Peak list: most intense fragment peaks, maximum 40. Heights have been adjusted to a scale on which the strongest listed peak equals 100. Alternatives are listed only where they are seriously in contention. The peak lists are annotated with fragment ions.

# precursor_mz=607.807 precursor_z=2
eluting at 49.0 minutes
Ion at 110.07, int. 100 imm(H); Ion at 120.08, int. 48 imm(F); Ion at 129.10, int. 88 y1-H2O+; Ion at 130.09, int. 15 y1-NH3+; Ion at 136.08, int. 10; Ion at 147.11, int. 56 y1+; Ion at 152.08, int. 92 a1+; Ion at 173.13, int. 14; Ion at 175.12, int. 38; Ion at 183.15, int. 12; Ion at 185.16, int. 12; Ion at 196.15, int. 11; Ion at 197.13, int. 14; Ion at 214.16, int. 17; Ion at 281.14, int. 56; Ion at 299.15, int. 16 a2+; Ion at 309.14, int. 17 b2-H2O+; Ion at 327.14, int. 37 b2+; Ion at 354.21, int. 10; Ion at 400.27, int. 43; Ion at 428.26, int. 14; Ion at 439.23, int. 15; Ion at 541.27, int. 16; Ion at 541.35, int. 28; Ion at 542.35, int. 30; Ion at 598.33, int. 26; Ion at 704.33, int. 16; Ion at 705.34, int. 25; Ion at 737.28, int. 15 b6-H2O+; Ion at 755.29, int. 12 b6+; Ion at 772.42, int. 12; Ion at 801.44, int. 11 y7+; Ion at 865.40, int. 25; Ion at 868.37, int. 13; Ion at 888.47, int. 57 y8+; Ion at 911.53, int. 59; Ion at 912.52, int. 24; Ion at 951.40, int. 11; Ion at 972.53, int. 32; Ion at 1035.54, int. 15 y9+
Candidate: [Acetyl]-HFSPEDLTVK 0.75
Neutral mass: 1213.599 Da

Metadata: Organism: Homo sapiens. Conditions of this sample: run type: fraction series; material: kidney cortex biopsy, pooled; fraction: gel slice 20. Enzymatic digestion was performed using trypsin. What were the spectra measured on? Q Exactive HF.